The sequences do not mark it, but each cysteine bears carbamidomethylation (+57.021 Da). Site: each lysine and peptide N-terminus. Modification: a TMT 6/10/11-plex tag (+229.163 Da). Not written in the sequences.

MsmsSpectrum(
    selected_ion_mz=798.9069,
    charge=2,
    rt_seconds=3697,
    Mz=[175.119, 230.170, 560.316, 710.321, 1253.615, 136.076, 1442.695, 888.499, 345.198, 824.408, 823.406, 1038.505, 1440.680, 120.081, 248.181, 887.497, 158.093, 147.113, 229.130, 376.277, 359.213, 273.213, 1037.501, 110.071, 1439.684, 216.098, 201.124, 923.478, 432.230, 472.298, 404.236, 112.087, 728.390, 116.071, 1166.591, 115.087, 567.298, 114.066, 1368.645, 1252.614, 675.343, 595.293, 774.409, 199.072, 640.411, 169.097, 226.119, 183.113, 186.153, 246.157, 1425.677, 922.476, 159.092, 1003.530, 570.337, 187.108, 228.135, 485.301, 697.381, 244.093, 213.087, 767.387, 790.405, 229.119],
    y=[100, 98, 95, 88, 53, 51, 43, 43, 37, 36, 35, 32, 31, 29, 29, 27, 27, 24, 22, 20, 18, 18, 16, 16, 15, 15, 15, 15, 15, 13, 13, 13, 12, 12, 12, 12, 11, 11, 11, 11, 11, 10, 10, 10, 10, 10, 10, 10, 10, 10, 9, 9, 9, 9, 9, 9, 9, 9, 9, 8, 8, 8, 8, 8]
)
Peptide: DSYDIVDSAGVAR - firm, 99%
Modifications: only the fixed ones
Molecular formula: C65[13C]4H110N17[15N]O25
Calculated mass: 1595.7994 Da
Precursor error: -0.1 ppm
Share of listed intensity explained: 55%
Bond coverage: 9 of 12
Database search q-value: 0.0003
Precursor neutral mass: 1595.799 Da
Termini: one end was not made by the enzyme
Residues whose order the peaks leave open: S8-V11
What each peak is: {"y1": 175.119, "y2": 246.157, "y6": 560.316, "y7": 675.343, "y8": 774.409, "y9": 887.497, "b1": 345.198, "b2": 432.230, "b3": 595.293, "b4": 710.321, "b5": 823.406, "b6": 922.476, "b7": 1037.501, "y1-NH3": 158.093, "y2-NH3": 229.130, "a2": 404.236, "a3": 567.298, "DI-CO internal": 201.124, "SAG internal": 216.098, "AGV internal": 228.135, "DI internal": 229.119, "imm. R-NH3": 112.087, "imm. Y": 136.076, "whole tag": 230.170, "b5 M+1": 824.408}

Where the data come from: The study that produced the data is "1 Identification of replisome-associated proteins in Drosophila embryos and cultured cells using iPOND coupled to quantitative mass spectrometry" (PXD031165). The sample originates from Drosophila melanogaster. Recorded for this sample: extract: iPOND streptavidin pull-down of EdU-labelled nascent chromatin; multiplexed conditions: EdU pulse and thymidine chase replicates. Digested with trypsin. Ions fragmented via HCD.